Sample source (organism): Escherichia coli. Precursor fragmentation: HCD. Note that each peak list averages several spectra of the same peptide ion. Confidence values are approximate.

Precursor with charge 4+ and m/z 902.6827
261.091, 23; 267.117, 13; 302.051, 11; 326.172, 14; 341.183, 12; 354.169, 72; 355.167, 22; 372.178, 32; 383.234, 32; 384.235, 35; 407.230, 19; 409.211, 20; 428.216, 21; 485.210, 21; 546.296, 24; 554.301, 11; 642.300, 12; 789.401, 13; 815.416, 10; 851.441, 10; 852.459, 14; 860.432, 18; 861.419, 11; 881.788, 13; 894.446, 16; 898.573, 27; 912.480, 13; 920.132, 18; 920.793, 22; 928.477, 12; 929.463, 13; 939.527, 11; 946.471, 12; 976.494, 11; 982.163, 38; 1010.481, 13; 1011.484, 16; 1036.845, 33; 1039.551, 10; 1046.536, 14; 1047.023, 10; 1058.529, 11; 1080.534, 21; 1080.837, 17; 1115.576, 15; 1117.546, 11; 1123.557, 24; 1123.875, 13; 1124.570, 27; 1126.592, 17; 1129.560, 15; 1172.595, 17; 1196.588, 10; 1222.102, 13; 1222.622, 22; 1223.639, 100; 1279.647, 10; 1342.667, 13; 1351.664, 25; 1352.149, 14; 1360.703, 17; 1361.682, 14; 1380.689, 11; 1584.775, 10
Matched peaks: y11 at 1223.639; b3 at 354.169; y25+++ at 982.163; b3 13C at 355.167; y3 at 407.230; y24+++ at 920.132; y12 at 1360.703; y10 at 1126.592; y20++ at 1172.595; a3 at 326.172; y18++ at 1046.536; y12-H2O at 1342.667; y23+++ at 881.788; y4 at 554.301; y18++ 13C at 1047.023; y9 at 1039.551
Best candidate: E[Glu->pyro-Glu]LEM[Oxidation]YWDSLVDHFIEITQHPSGSDLIFYPK (confidence 70%); E[Glu->pyro-Glu]LEMYW[Oxidation]DSLVDHFIEITQHPSGSDLIFYPK (confidence 20%)
The site of the modification is ambiguous.